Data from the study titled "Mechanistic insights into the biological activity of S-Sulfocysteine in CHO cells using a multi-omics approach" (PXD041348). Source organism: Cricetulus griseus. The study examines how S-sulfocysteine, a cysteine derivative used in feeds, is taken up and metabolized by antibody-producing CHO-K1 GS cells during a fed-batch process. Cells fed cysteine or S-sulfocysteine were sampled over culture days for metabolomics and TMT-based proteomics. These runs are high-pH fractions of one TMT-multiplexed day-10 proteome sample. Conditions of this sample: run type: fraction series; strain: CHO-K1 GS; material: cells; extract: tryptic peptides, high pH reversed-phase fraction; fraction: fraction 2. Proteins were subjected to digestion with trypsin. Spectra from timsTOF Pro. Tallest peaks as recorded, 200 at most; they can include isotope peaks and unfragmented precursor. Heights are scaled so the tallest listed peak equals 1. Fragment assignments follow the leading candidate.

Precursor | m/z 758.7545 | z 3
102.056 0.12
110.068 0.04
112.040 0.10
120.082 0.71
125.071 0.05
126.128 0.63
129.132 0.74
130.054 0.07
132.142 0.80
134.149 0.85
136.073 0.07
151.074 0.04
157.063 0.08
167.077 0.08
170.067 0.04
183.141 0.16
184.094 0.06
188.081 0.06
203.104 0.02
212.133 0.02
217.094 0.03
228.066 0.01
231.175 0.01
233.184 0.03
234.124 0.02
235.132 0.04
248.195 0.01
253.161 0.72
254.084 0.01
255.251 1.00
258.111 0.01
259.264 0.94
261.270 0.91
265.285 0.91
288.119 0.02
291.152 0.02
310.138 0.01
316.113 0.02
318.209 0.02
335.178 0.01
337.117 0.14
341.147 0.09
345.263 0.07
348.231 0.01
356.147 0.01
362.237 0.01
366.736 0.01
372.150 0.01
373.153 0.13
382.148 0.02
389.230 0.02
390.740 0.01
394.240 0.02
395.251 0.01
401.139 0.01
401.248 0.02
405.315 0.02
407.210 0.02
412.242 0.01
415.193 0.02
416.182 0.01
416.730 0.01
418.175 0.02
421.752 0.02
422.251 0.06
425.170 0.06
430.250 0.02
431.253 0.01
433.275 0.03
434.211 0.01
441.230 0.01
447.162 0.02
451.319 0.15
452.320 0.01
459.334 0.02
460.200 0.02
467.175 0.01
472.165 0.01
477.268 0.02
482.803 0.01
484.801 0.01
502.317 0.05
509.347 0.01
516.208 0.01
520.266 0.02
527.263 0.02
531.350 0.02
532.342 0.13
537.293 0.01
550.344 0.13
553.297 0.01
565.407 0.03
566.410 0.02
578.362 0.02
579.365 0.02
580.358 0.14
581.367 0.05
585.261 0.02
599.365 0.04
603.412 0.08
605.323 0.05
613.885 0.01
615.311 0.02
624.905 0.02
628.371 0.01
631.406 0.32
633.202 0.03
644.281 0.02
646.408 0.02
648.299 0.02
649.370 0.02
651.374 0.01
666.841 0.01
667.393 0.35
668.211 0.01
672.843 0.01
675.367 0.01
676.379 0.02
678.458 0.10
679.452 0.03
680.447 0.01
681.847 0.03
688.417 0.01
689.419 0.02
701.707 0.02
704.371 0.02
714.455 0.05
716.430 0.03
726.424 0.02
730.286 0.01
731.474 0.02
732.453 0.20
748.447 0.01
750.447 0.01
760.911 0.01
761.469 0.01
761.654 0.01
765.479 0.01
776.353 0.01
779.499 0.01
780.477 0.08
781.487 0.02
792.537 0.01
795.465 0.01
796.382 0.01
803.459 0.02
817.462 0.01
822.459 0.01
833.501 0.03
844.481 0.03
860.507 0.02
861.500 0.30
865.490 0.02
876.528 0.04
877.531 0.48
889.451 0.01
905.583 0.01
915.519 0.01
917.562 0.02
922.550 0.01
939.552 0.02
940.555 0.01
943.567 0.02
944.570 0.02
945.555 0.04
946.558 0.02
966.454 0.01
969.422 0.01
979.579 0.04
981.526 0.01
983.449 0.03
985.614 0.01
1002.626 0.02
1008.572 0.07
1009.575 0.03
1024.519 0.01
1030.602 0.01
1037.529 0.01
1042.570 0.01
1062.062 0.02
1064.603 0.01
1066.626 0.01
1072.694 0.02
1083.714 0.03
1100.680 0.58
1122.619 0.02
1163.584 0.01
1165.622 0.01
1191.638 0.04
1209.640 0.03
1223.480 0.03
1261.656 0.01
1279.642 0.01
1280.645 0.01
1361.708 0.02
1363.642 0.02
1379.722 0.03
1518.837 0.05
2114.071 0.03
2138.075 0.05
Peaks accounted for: 451.319 -> y1 +K[+304.2071], 580.358 -> y2 +E, 667.393 -> y3 +S, 780.477 -> y4 +L, 390.740 -> y4 2+, 877.531 -> y5 +P, 433.275 -> b1 +[+304.2071]-Q, 532.342 -> b2 +V, 631.406 -> b3 +V, 732.453 -> b4 +T, 861.500 -> b5 +E, 1008.572 -> b6 +F, 1122.619 -> b7 +N, 1209.640 -> b8 +S, 649.370 -> y3-H2O, 860.507 -> y5-NH3, 714.455 -> b4-H2O, 844.481 -> b5-NH3, 1191.638 -> b8-H2O, 1279.642 -> b9-NH3, 1379.722 -> b10-H2O, 603.412 -> a3, 833.501 -> a5, 102.056 -> Imm-E, 120.082 -> Imm-F, 126.128 -> reporter, 129.132 -> reporter, 132.142 -> reporter, 134.149 -> reporter, 452.320 -> y1 isotope, 781.487 -> y4 isotope, 1009.575 -> b6 isotope, 1280.645 -> b9-NH3 isotope
Peptide: [+304.2071]-QVVTEFNSSTPLSEK[+304.2071]
ID confidence: 0.99
Modified residues: a TMTpro tag on the N-terminus and a TMTpro tag on K15; Bonds covered: 13 of 14; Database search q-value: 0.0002